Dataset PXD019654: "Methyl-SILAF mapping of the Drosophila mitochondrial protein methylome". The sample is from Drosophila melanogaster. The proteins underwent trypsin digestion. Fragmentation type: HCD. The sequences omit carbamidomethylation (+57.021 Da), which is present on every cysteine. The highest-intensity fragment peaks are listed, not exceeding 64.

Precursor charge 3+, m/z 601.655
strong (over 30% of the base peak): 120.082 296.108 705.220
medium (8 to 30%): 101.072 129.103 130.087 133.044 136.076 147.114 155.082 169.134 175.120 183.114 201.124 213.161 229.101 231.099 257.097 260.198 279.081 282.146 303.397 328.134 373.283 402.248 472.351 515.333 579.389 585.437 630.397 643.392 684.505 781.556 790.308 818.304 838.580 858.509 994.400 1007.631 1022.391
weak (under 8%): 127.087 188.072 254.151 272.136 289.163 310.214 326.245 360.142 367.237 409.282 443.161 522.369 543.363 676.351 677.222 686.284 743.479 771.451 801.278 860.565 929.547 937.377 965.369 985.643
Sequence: CYTEEIFGPVLVILK + a sodium ion in place of a proton (+21.982 Da) (site open) (90%)
Fragment annotation: F immonium 120.082, internal GP-CO 127.087, y1-H2O 129.103, y1-NH3 130.087, a1 133.044, Y immonium 136.076, y1 147.114, internal GP 155.082, internal VL 213.161, internal TE 231.099, internal GPV 254.151, y2 260.198, a2 296.108, internal PVL 310.214, internal LVI 326.245, internal GPVL 367.237, y3 373.283, internal PVLV 409.282, y4 472.351, internal PVLVI 522.369, y5 585.437, a5 677.222, y6 684.505, b5 705.220, y7 781.556, a6 790.308, b6 818.304, y8 838.580, a7 937.377, b7 965.369, y9 985.643, a8 994.400, b8 1022.391